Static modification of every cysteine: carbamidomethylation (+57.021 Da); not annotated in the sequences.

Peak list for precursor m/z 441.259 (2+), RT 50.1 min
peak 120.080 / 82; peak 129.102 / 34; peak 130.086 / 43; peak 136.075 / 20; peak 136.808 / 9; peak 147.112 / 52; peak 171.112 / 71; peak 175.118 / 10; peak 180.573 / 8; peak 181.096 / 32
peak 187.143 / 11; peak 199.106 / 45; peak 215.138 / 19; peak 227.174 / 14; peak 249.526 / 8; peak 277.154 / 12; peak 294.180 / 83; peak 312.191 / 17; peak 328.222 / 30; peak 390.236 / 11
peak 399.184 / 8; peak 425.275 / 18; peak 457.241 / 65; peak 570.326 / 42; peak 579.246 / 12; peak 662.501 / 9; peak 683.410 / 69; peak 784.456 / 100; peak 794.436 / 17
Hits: {"PTILYFK": "99%"}
Modified residues: none
Chemical formula: C45H68N8O10
Bonds covered: 6 of 6
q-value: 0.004
Measured neutral mass: 880.503 Da
Specificity: one end was not made by the enzyme
Order not shown by the fragments: none
Fragment assignments:
m/z 120.080: immonium F
m/z 129.102: y1-H2O+
m/z 130.086: y1-NH3+
m/z 136.075: immonium Y
m/z 147.112: y1+
m/z 171.112: a2+
m/z 181.096: b2-H2O+
m/z 187.143: int. TI-CO
m/z 199.106: b2+
m/z 215.138: int. TI
m/z 227.174: int. IL
m/z 277.154: y2-NH3+
m/z 294.180: y2+
m/z 312.191: b3+
m/z 328.222: int. TIL
m/z 390.236: int. ILY
m/z 425.275: b4+
m/z 457.241: y3+
m/z 570.326: y4+
m/z 683.410: y5+
m/z 784.456: y6+

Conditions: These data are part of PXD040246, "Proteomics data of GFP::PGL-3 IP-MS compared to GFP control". The specimen is from Caenorhabditis elegans. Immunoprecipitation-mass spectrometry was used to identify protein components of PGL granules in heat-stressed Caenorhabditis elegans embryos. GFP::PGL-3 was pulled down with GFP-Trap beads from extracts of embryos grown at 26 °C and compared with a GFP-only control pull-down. Sample details: material: embryos; treatment: heat stress (26 °C); extract: GFP-Trap immunoprecipitation. Peptides were produced with trypsin as the protease. MS instrument: Orbitrap Exploris 480 | fragmentation: HCD.